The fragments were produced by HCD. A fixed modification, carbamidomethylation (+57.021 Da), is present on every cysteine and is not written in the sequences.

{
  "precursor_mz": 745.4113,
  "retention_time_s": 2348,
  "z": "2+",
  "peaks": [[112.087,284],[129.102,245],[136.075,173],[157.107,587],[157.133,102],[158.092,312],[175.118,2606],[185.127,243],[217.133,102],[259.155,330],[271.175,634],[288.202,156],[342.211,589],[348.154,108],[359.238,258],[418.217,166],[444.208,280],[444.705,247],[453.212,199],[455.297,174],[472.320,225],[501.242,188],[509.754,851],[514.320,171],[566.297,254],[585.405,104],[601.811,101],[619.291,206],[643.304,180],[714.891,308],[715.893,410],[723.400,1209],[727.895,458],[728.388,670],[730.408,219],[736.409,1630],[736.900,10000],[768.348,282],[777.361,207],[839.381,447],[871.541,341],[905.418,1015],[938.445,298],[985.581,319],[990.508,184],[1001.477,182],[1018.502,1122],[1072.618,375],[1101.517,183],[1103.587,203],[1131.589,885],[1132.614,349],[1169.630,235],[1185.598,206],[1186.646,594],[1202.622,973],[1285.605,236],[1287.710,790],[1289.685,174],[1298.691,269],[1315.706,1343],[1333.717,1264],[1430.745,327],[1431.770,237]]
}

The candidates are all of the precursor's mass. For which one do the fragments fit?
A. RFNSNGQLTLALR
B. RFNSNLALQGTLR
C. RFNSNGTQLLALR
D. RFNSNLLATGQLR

Selected: C, RFNSNGTQLLALR.

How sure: 99%
Identified fragments: 175.118 y1 +R, 288.202 y2 +L, 359.238 y3 +A, 472.320 y4 +L, 585.405 y5 +L, 985.581 y9, 1186.646 y11 +NS, 1333.717 y12 +F, 418.217 b3 +RFN, 619.291 b5 +SN, 777.361 b7 +GT, 905.418 b8 +Q, 453.212 b8^2+, 1018.502 b9 +L, 509.754 b9^2+, 1131.589 b10 +L, 566.297 b10^2+, 1202.622 b11 +A, 601.811 b11^2+, 1315.706 b12 +L, 157.107 y1-18, 158.092 y1-17, 271.175 y2-17, 342.211 y3-17, 455.297 y4-17, 1169.630 y11-17, 444.208 b8-18^2+, 1001.477 b9-17, 501.242 b9-17^2+, 1185.598 b11-17, 1298.691 b12-17, 990.508 a9, 1103.587 a10, 1287.710 a12, 736.409 parent-18^2+, 736.900 parent-17^2+, 157.133 LA-28 internal, 185.127 LA internal, 112.087 imm R-17